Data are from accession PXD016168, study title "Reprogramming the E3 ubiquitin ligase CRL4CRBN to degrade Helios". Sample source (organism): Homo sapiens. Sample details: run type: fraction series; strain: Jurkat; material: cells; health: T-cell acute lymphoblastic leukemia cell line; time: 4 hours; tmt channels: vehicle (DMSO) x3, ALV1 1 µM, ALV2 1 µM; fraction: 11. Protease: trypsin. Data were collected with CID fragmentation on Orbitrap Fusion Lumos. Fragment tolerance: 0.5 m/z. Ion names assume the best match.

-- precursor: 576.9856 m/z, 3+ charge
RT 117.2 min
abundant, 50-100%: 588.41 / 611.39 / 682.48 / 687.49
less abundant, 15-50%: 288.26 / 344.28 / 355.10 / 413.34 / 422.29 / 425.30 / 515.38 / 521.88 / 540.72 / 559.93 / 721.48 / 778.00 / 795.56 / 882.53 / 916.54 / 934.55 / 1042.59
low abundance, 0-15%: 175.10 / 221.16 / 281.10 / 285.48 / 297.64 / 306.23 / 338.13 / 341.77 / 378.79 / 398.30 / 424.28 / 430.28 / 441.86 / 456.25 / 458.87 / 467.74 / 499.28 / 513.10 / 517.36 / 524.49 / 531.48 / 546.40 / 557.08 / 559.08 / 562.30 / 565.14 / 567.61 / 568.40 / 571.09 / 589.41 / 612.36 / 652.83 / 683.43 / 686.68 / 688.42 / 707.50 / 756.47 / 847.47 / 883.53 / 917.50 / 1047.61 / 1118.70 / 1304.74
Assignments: 175.10 = y1 +R | 288.26 = y2 +I | 425.30 = y3 +H | 611.39 = y4 +W | 306.23 = y4^2+ | 682.48 = y5 +A | 341.77 = y5^2+ | 795.56 = y6 +L | 398.30 = y6^2+ | 882.53 = y7 +S | 441.86 = y7^2+ | 1042.59 = y8 +C(+57.02) | 521.88 = y8^2+ | 430.28 = b2 +(+229.16)-TV | 517.36 = b3 +S | 588.41 = b4 +A | 687.49 = b5 +V | 344.28 = b5^2+ | 847.47 = b6 +C(+57.02) | 424.28 = b6^2+ | 934.55 = b7 +S | 467.74 = b7^2+ | 1047.61 = b8 +L | 524.49 = b8^2+ | 1118.70 = b9 +A | 559.93 = b9^2+ | 1304.74 = b10 +W | 652.83 = b10^2+ | 721.48 = b11^2+ +H | 778.00 = b12^2+ +I | 499.28 = b3-18 | 916.54 = b7-18 | 458.87 = b7-18^2+ | 515.38 = b8-18^2+ | 589.41 = b4 isotope | 612.36 = y4 isotope | 683.43 = y5 isotope | 688.42 = b5 isotope | 883.53 = y7 isotope | 917.50 = b7-18 isotope
Suggested sequence: (+229.16)-TVSAVC(+57.02)SLAWHIR
Match probability: 99%
Lower-ranked matches: nothing close
Molecular formula: C74[13C]4H126N21[15N]O20S | Theoretical neutral mass: 1727.9344 Da | Precursor error: +0.3 ppm | Matched intensity: 78% | Cleavages seen: 11 of 12 | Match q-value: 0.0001 | Order not fixed by the main ion series: T1-V2